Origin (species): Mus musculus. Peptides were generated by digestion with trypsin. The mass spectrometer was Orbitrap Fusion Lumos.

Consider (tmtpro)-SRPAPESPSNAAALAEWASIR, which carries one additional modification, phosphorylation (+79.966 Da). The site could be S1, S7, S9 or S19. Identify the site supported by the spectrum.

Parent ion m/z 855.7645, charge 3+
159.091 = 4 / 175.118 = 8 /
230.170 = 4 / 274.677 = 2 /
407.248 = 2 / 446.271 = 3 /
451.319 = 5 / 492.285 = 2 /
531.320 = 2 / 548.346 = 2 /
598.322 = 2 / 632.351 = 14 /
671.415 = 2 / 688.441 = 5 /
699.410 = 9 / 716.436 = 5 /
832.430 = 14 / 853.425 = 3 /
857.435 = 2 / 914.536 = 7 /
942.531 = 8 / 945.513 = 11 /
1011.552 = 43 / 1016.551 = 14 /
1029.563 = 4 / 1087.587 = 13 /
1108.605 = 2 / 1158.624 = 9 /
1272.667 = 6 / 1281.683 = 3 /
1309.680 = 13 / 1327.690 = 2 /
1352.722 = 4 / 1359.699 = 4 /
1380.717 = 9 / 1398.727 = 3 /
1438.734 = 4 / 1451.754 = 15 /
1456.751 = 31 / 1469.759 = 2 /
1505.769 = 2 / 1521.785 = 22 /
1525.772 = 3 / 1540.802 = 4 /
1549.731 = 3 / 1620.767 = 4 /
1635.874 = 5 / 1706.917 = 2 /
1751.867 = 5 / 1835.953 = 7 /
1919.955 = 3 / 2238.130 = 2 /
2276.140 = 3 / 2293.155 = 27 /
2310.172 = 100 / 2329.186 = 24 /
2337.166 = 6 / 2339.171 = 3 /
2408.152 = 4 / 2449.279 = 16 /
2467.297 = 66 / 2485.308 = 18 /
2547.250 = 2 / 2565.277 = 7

Modified at S7: (tmtpro)-SRPAPES(ph)PSNAAALAEWASIR. It is S7, and not S9, that fits y13 at 1359.699 and y14 at 1456.751. S7, not S1, is consistent with b2(2+) at 274.677, b4 at 716.436 and b6 at 942.531. With the modification on S7 there is a fit to y7 at 832.430, y9 at 1016.551 and y14 at 1456.751; with it on S19 there is not.

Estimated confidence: high
Annotation: 175.118 = y1, 446.271 = y4, 632.351 = y5, 832.430 = y7, 945.513 = y8, 1016.551 = y9, 1087.587 = y10, 1158.624 = y11, 1272.667 = y12, 1359.699 = y13, 1456.751 = y14, 548.346 = b2, 274.677 = b2(2+), 716.436 = b4, 407.248 = b5(2+), 942.531 = b6, 1549.731 = b12, 1620.767 = b13, 1438.734 = y14-18, 1525.772 = y15-98, 1751.867 = y17-98, 1919.955 = y19-98, 531.320 = b2-17, 699.410 = b4-17, 1011.552 = b7-98, 1108.605 = b8-98, 598.322 = b9-98(2+), 1309.680 = b10-98, 1380.717 = b11-98, 1451.754 = b12-98, 1635.874 = b14-98, 1706.917 = b15-98, 1835.953 = b16-98, 688.441 = a4, 914.536 = a6, 2565.277 = precursor, 159.091 = imm W